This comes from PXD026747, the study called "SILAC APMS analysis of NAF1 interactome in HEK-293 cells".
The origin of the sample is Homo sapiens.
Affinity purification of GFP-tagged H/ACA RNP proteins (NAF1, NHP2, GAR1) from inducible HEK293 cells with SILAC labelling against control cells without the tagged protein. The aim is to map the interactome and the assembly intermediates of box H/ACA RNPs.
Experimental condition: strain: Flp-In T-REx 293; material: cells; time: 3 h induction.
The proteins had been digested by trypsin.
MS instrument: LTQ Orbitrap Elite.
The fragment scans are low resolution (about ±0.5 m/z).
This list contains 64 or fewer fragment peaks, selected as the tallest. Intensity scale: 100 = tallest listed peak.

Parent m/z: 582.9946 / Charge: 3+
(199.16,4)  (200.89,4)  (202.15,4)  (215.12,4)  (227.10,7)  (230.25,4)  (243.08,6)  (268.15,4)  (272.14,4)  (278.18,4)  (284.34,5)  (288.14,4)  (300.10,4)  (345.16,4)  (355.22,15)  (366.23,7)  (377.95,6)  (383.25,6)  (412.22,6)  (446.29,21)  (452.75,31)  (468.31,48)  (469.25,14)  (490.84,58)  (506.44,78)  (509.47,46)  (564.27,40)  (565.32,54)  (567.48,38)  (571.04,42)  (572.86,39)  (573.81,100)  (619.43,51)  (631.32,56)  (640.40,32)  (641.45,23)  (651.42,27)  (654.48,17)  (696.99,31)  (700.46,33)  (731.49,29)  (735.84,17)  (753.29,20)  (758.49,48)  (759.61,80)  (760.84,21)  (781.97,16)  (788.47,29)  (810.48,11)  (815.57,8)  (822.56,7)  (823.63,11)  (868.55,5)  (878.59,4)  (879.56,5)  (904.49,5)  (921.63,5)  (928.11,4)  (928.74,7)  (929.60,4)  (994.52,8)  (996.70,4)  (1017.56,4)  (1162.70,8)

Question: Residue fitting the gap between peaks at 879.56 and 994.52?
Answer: Observed difference: 114.96. Matching residue: aspartate (D). Residue mass: 115.03.

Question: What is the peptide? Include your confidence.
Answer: AIVAIENPADVSVISSR(+6.02) (confident)

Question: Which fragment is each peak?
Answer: 268.15 y2 | 567.48 y5 | 654.48 y6 | 753.29 y7 | 868.55 y8 | 781.97 y15++ | 879.56 b9 | 994.52 b10 | 1162.70 b12-H2O | 731.49 b15-H2O++ | 355.22 y3 or b4 | 468.31 y4 or b5 | 631.32 b13-H2O++ or y12-H2O++ | 640.40 y12++ or b13++ | 696.99 y13++ or b14++

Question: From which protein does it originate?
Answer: Small ribosomal subunit protein uS2B (RPSA2, A0A8I5KQE6), residues 64 to 80 (not unique: other genes encoding it, 1).

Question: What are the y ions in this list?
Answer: y2, y5, y6, y7, y8 and y15.

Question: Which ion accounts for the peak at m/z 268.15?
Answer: The peak at m/z 268.15 is y2: the last 2 residues (SR), charge 1+.

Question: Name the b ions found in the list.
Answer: b9 and b10.